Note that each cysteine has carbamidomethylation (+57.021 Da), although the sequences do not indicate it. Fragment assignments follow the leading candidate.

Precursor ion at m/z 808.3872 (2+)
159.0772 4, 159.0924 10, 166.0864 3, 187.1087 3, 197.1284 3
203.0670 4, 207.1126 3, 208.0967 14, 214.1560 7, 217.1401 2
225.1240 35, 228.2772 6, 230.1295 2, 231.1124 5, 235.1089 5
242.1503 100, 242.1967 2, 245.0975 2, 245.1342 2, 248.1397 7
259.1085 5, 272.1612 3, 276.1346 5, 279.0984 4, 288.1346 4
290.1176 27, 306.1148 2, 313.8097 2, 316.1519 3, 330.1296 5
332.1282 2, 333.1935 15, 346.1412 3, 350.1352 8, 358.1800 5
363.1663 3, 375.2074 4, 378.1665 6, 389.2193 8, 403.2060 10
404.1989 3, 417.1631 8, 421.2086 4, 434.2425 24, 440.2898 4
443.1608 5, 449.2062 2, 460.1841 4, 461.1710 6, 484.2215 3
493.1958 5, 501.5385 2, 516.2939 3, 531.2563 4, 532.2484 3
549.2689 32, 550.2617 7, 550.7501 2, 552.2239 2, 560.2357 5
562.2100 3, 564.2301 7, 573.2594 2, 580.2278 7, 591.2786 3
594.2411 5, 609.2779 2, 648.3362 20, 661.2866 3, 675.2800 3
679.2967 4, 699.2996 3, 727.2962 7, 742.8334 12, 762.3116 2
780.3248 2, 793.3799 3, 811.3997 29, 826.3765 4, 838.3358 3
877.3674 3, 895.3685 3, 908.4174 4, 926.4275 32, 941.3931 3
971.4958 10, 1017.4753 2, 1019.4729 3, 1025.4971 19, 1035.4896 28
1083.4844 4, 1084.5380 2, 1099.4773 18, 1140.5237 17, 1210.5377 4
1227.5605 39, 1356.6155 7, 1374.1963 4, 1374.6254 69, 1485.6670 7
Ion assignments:
y2 333.1935
y3 434.2425
y4 549.2689
y5 648.3362
y6 811.3997
y7 926.4275
y8 1025.4971
y9 1140.5237
y10 1227.5605
y11 1374.6254
b2 242.1503
b3 389.2193
b5 591.2786
y4-H2O 531.2563
y7-H2O 908.4174
y10-NH3 1210.5377
y11-H2O 1356.6155
y11-NH3++ 679.2967
y12-NH3 1485.6670
y12-H2O++ 742.8334
b2-NH3 225.1240
a2 214.1560
int SD 203.0670
int FS-CO 207.1126
int FS 235.1089
int QF-CO 248.1397
int QF 276.1346
int DY 279.0984
int TW 288.1346
int VDT 316.1519
int DVD 330.1296
int FSD 350.1352
int QFS 363.1663
int VDY 378.1665
int SDVD 417.1631
int FSDV 449.2062
int DVDY 493.1958
immonium W 159.0924
Leading candidate: IQFSDVDYVDTWK, 99%
Modifications: none | Monoisotopic mass: 1614.7566 Da | Mass error: +2.0 ppm | Stretches of unproven order: I1-Q2, W12-K13

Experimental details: The sample is from Bombyx mori. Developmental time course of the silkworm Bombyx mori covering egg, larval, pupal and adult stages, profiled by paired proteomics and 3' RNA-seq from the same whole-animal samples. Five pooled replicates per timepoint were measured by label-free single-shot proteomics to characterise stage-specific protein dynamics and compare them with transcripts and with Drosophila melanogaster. Conditions of this sample: material: whole animal; time: pupa, day 3 post-pupation; stage: pupa. The digesting enzyme was trypsin. Note that the data were acquired on Orbitrap Exploris 480 with HCD fragmentation.